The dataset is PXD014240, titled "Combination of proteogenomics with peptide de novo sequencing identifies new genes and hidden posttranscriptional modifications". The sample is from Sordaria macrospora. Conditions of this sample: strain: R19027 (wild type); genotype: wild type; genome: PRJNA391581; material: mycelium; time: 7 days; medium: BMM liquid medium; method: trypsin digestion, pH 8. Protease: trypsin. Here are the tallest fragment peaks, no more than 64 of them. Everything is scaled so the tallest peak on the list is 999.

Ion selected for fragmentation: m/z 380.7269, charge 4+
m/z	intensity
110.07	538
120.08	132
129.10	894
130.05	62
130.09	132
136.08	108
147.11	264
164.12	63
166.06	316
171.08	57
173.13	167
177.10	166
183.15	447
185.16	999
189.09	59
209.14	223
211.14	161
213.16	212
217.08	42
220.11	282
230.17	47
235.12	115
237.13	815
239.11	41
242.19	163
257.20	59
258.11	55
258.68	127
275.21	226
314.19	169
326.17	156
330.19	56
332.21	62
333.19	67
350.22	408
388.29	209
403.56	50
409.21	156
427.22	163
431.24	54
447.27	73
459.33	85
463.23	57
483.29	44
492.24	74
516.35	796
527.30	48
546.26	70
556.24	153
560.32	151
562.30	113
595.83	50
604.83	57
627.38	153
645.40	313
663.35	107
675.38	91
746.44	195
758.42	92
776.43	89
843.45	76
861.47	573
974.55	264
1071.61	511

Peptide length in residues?
14 residues.

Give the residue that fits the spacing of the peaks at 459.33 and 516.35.
Subtraction gives 57.02, which matches the residue mass of glycine (G) (57.02).

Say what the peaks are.
| m/z | ion |
|---|---|
| 147.11 | y1+ |
| 275.21 | y2+ |
| 388.29 | y3+ |
| 459.33 | y4+ |
| 230.17 | y4++ |
| 516.35 | y5+ |
| 258.68 | y5++ |
| 746.44 | y7+ |
| 861.47 | y8+ |
| 431.24 | y8++ |
| 974.55 | y9+ |
| 1071.61 | y10+ |
| 604.83 | y11++ |
| 403.56 | y11+++ |
| 213.16 | b2+ |
| 129.10 | y1-H2O+ |
| 130.09 | y1-NH3+ |
| 257.20 | y2-H2O+ |
| 627.38 | y6-H2O+ |
| 314.19 | y6-H2O++ |
| 843.45 | y8-H2O+ |
| 527.30 | y10-H2O++ |
| 595.83 | y11-H2O++ |
| 185.16 | a2+ |
| 183.15 | internal-PL-CO |
| 189.09 | internal-N[Deamidated]T-CO |
| 209.14 | internal-VH-CO |
| 211.14 | internal-PL |
| 217.08 | internal-N[Deamidated]T |
| 235.12 | internal-HP |
| 237.13 | internal-VH |
| 242.19 | internal-LK |
| 258.11 | internal-EGA |
| 326.17 | internal-PLN[Deamidated] |
| 350.22 | internal-IVH |
| 427.22 | internal-PLN[Deamidated]T |
| 447.27 | internal-IVHP |
| 463.23 | internal-HPLN[Deamidated] |

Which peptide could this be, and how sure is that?
VIVHPLN[Deamidated]TEGALKK
How sure: 99%